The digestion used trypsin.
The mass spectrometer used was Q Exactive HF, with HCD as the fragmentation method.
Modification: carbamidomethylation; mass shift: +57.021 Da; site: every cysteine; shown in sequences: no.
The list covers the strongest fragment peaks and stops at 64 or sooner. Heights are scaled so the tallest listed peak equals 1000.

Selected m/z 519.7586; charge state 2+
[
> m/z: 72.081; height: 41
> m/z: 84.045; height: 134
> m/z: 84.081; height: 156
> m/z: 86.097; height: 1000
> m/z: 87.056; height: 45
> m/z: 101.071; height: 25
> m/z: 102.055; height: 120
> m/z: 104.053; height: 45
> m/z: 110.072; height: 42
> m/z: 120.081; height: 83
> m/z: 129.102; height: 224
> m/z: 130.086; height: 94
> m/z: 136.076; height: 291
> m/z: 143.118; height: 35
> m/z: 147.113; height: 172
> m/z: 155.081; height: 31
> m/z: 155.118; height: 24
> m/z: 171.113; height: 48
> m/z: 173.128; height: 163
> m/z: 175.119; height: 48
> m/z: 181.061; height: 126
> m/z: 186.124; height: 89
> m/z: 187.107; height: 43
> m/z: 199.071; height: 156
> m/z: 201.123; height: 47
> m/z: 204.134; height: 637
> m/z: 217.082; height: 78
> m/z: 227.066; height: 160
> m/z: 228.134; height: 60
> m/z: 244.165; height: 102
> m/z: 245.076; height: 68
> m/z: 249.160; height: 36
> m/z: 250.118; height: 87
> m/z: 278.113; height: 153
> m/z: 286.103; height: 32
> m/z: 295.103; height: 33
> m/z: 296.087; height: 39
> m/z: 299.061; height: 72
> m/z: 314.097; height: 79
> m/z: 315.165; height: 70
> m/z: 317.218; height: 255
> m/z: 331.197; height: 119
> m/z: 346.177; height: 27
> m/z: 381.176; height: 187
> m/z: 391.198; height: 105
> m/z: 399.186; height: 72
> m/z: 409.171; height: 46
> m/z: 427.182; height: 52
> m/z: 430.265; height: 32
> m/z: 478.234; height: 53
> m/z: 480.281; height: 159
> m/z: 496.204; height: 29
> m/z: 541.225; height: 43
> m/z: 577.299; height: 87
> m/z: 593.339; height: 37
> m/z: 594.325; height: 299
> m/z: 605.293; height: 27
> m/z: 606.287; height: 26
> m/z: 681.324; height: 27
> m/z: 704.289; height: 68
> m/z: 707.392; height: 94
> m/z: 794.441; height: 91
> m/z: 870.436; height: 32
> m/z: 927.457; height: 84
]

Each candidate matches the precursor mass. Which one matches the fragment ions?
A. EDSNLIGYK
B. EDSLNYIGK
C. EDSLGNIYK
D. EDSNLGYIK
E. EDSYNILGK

B
Matches (b and y ions) = 4 for A, 7 for B, 4 for C, 4 for D and 5 for E.

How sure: 99%
Peak assignments: E-H2O immonium 84.05 | K-NH3 immonium 84.08 | L/I immonium 86.10 | N immonium 87.06 | a1 102.06 | y1-H2O 129.10 | y1-NH3 130.09 | Y immonium 136.08 | int(IG-CO) 143.12 | y1 147.11 | int(IG) 171.11 | int(SL-CO) 173.13 | y2-H2O 186.12 | y2-NH3 187.11 | int(SL) 201.12 | y2 204.13 | a2 217.08 | b2-H2O 227.07 | int(LN) 228.13 | b2 245.08 | int(NY-CO) 250.12 | int(NY) 278.11 | b3-H2O 314.10 | int(SLN) 315.17 | y3 317.22 | int(LNY) 391.20 | b4-H2O 427.18 | y4 480.28 | b5-H2O 541.23 | y5-NH3 577.30 | y5 594.33 | b6-H2O 704.29 | y7 794.44